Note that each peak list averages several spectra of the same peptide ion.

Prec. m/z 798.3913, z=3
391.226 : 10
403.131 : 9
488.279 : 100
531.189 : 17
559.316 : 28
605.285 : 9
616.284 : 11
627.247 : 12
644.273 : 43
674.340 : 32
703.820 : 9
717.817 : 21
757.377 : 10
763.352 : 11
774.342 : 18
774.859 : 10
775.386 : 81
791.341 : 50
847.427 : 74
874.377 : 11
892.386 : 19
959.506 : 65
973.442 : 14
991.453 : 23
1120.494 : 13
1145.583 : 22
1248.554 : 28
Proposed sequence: GC[Carbamidomethyl]GQQLFTVEQWLATDAPPFK (high)
PTMs: carbamidomethylation on C2; Order taken from the database: G1-Q4, L13-A14, P19-K21
Assigned peaks:
| m/z | ion |
|---|---|
| 391.226 | y3 |
| 403.131 | b4 |
| 488.279 | y4 |
| 531.189 | b5 |
| 559.316 | y5 |
| 616.284 | a6 |
| 627.247 | b6-NH3 |
| 644.273 | b6 |
| 674.340 | y6 |
| 757.377 | y7-H2O |
| 763.352 | a7 |
| 775.386 | y7 |
| 791.341 | b7 |
| 874.377 | b8-H2O |
| 892.386 | b8 |
| 959.506 | y9 |
| 973.442 | b9-H2O |
| 991.453 | b9 |
| 1120.494 | b10 |
| 1145.583 | y10 |
| 1248.554 | b11 |

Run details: Sampled organism(s): Zea mays. Fragmentation was done with CID.